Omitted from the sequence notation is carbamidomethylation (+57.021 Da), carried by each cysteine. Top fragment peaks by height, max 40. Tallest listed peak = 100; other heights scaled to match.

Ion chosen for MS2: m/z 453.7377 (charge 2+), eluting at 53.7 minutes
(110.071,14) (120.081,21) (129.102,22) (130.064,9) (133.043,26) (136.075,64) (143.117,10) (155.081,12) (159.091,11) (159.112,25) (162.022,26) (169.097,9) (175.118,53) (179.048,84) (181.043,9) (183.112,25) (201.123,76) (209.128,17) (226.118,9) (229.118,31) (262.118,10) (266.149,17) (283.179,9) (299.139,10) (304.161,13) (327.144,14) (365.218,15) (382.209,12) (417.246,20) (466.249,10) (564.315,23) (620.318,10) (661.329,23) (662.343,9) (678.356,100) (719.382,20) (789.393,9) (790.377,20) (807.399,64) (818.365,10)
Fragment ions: y1 +R at 175.118; y2 +E at 304.161; y3 +L at 417.246; y4 +F at 564.315; y5 +N at 678.356; y6 +E at 807.399; b2 +VE at 229.118; y5-NH3 at 661.329; y6-H2O at 789.393; y6-NH3 at 790.377; a2 at 201.123; int. NF at 262.118; F immonium at 120.081
Possible sequences:
1) VENFLER (near certain, 99%)
Molecular formula: C40H63N11O13 | Calculated monoisotopic mass: 905.4607 Da | Precursor mass error: +0.2 ppm | Bond coverage: 6 of 6 | Order not fixed by the main ion series: none

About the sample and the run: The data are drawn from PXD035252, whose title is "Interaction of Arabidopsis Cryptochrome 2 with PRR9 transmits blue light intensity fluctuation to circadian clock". Species: Arabidopsis thaliana. Peptides were generated by digestion with trypsin. The spectra come from Orbitrap Fusion Lumos, and fragmentation was by HCD.